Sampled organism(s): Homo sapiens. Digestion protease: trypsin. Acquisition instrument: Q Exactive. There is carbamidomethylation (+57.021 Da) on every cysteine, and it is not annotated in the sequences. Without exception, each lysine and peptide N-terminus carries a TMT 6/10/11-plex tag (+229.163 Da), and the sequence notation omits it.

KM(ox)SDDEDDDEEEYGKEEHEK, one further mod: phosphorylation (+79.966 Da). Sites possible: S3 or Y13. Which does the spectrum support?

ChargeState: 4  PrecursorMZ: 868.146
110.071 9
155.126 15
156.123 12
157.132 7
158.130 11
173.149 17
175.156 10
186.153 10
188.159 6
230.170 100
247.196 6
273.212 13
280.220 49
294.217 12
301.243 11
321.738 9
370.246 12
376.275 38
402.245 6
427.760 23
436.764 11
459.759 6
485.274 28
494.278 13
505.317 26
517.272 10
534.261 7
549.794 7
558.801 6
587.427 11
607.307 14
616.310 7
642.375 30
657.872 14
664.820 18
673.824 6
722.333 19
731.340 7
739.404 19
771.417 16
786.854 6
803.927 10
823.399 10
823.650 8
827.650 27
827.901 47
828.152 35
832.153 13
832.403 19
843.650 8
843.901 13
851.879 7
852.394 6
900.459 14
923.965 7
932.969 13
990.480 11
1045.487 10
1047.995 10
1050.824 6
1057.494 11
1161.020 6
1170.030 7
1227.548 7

S3 fits y8++ at 739.404, y11++ at 932.969 and y12++ at 990.480; the alternative, Y13, fails to. The modification is on S3: KM(ox)S(ph)DDEDDDEEEYGKEEHEK.

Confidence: confident, 99%
Interpreted peaks: 230.170 intact tag, 376.275 y1, 642.375 y3, 505.317 y2, 739.404 y8++, 771.417 y4, 657.872 y7++, 900.459 y5, 932.969 y11++, 843.901 p-H3PO4++++ isotope, 294.217 b1++, 587.427 b1, 990.480 y12++, 803.927 y9++, 1047.995 y13++, 517.272 b5-H3PO4++, 110.071 imm(H), 843.650 p-H3PO4++++, 1227.548 y16++, 923.965 y11-H2O++, 1170.030 y15++, 459.759 b4-H3PO4++, 402.245 b3-H3PO4++, 1161.020 y15-H2O++